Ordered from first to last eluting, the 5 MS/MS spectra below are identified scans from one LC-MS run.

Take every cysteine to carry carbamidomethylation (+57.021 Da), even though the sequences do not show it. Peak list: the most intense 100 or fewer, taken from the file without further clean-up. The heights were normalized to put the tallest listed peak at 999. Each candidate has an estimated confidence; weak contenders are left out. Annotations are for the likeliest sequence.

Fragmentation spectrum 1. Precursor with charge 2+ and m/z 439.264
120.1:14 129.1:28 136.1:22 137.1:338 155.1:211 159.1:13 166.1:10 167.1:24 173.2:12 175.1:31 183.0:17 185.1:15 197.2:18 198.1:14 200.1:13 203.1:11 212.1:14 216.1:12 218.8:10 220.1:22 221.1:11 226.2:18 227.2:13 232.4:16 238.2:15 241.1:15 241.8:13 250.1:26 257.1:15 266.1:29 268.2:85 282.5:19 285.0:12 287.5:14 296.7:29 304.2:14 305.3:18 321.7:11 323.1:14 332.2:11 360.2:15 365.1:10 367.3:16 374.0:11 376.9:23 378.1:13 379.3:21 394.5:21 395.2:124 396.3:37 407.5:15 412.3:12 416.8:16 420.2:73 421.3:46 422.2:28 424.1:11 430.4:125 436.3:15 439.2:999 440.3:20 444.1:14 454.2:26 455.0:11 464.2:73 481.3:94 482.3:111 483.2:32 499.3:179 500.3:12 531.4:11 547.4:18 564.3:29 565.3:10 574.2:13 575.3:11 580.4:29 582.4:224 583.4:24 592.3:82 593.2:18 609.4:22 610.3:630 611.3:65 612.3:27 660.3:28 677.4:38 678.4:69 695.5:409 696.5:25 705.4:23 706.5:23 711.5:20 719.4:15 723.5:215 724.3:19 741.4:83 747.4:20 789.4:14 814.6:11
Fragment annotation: 137.1 is y1-H2O | 155.1 is y1 | 238.2 is a2 | 266.1 is b2 | 268.2 is y2 | 367.3 is a3 | 395.2 is b3 | 396.3 is y3 | 430.4 is parent-H2O++ | 464.2 is b4-H2O | 482.3 is b4 | 592.3 is b5-H2O | 593.2 is b5-H2O isotope | 610.3 is b5 | 611.3 is b5 isotope | 705.4 is b6-H2O | 711.5 is y6 | 723.5 is b6 | 724.3 is b6 isotope
Possible identities:
#1 R[Label:13C(6)15N(4)]VESQLK[Label:13C(6)15N(2)] | 99%
Cleavages seen: 6 of 6
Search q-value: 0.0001
Measured neutral mass: 876.513 Da

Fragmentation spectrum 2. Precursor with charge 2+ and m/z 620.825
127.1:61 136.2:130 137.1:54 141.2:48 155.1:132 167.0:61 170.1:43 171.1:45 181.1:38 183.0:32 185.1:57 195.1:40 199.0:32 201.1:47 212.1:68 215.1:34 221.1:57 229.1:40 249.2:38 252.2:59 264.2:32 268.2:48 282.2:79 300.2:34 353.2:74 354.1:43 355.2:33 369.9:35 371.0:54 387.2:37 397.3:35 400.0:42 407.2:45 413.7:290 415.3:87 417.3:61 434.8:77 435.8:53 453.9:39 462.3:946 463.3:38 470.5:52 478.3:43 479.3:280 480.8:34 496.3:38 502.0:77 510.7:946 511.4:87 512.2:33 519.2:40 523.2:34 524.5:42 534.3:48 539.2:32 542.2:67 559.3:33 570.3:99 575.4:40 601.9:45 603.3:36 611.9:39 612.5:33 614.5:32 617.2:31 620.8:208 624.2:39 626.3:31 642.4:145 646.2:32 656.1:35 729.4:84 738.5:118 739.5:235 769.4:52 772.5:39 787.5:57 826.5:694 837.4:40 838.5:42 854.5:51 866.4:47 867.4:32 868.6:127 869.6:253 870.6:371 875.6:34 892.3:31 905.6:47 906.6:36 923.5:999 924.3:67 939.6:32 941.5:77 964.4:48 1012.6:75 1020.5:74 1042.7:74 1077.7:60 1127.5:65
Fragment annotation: 155.1 is y1 | 221.1 is b2 | 268.2 is y2 | 300.2 is b3-H2O | 413.7 is y7++ | 415.3 is b4 | 462.3 is y8++ or y4-NH3 | 479.3 is y4 | 510.7 is y9++ | 642.4 is y5 | 729.4 is y6 | 826.5 is y7 | 905.6 is y8-H2O | 923.5 is y8 | 1020.5 is y9
Possible identities:
#1 YGPPPSYPNLK[Label:13C(6)15N(2)] | 99%
Cleavages seen: 8 of 10
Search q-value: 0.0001
Measured neutral mass: 1239.635 Da

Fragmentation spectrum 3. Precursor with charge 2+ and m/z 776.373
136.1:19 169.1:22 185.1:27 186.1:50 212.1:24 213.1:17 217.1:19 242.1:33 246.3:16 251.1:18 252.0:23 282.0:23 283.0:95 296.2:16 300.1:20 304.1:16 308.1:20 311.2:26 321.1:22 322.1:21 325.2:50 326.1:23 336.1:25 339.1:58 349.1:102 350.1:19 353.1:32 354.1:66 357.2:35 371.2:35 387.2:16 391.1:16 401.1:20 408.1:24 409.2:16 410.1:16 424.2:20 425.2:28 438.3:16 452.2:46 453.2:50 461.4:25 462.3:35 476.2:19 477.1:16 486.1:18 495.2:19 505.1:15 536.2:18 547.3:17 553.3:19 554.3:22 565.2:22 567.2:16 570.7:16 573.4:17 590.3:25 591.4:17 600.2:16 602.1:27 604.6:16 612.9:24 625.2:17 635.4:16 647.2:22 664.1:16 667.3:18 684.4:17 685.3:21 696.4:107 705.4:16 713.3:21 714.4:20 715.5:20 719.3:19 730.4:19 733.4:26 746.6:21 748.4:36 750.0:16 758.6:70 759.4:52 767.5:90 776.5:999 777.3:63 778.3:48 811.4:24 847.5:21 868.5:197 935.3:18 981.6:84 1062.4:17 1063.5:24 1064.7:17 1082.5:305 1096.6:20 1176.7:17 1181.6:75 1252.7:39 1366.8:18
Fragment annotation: 136.1 is Y immonium | 169.1 is b2-NH3 | 185.1 is y1 | 186.1 is b2 | 242.1 is y2 | 283.0 is b3-NH3 | 300.1 is b3 | 354.1 is b4-NH3 | 371.2 is b4 | 452.2 is b5-H2O | 453.2 is b5-NH3 | 553.3 is b6-H2O | 554.3 is b6-NH3 | 667.3 is b7-NH3 | 696.4 is y5 | 767.5 is parent-H2O++ | 811.4 is y6 | 868.5 is y7 | 981.6 is y8 | 1082.5 is y9 | 1181.6 is y10 | 1252.7 is y11 | 1366.8 is y12
Possible identities:
#1 QGNAVTLGDYYQGR[Label:13C(6)15N(4)] | 99%
Cleavages seen: 10 of 13
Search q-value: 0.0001
Measured neutral mass: 1550.731 Da

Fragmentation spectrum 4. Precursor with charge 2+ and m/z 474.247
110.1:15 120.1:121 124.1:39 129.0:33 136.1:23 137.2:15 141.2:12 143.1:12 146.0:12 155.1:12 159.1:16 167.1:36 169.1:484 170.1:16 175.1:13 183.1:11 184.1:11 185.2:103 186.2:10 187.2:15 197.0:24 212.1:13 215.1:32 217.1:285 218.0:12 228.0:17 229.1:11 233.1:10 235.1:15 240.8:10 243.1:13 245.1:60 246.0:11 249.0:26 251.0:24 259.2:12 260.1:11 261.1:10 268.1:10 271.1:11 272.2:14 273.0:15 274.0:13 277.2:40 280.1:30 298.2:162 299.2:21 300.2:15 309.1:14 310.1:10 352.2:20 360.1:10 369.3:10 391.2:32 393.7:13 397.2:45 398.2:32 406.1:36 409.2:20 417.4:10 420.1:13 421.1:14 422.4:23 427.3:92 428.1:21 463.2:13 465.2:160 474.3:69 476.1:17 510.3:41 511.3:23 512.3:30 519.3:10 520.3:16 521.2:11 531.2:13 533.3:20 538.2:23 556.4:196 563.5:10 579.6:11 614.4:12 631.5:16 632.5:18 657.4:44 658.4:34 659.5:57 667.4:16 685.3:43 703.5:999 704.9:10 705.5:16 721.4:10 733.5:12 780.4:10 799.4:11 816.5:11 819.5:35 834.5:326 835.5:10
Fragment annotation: 120.1 is F immonium | 167.1 is y1-H2O | 185.2 is y1 | 217.1 is a2 | 245.1 is b2 | 280.1 is y2-H2O | 298.2 is y2 | 427.3 is y3 | 428.1 is y3 isotope | 465.2 is parent-H2O++ | 538.2 is y4-H2O | 556.4 is y4 | 685.3 is y5-H2O | 703.5 is y5 | 834.5 is y6 | 835.5 is y6 isotope
Possible identities:
#1 LMFEELR[Label:13C(6)15N(4)] | 99%
Cleavages seen: 6 of 6
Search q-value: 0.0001
Measured neutral mass: 946.479 Da

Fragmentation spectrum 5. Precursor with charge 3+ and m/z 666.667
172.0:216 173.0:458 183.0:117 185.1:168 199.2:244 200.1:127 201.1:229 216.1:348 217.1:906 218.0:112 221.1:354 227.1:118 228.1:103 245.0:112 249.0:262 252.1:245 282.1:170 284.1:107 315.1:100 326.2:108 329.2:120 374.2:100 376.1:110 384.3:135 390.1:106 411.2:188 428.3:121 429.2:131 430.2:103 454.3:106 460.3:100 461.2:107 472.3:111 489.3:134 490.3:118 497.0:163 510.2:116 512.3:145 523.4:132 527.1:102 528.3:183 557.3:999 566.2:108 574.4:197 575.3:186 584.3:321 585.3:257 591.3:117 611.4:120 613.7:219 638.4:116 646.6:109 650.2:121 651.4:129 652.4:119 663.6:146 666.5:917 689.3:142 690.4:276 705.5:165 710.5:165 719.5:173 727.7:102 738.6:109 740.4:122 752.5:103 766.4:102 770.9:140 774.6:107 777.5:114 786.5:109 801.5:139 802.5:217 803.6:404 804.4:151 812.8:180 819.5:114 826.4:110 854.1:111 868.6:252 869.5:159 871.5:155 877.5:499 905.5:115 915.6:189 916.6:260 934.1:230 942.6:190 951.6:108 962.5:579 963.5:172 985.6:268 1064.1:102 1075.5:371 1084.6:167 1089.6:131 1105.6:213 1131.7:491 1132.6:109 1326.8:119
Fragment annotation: 185.1 is y1 | 217.1 is a2 | 227.1 is b2-H2O | 245.0 is b2 | 374.2 is b3 | 591.3 is y4 | 705.5 is y5 | 777.5 is y13++ | 812.8 is y14++ | 877.5 is y15++ | 905.5 is y7 | 934.1 is y16++ | 962.5 is y8 | 963.5 is y8 isotope | 1075.5 is y9 | 1326.8 is y11
Possible identities:
#1 MIEAVQNHIGSLNWGYR[Label:13C(6)15N(4)] | 99%
Cleavages seen: 11 of 16
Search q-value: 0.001
Measured neutral mass: 1996.979 Da

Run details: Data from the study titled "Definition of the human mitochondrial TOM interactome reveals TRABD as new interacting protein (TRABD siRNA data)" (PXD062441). The biological source of the sample is Homo sapiens. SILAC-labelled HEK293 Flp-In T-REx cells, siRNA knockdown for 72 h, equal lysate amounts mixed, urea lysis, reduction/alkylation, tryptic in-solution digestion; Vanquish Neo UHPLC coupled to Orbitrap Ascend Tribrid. Conditions of this sample: strain: HEK293 Flp-In T-REx; material: whole cell lysate; medium: SILAC DMEM high glucose with 10% dialyzed FBS; time: 72 h after siRNA transfection; silac mix: TRABD siRNA versus non-targeting siRNA. The protease used was trypsin. Instrument used: Orbitrap Ascend. Fragmentation used: HCD. The fragment scans are low resolution (about ±0.5 m/z).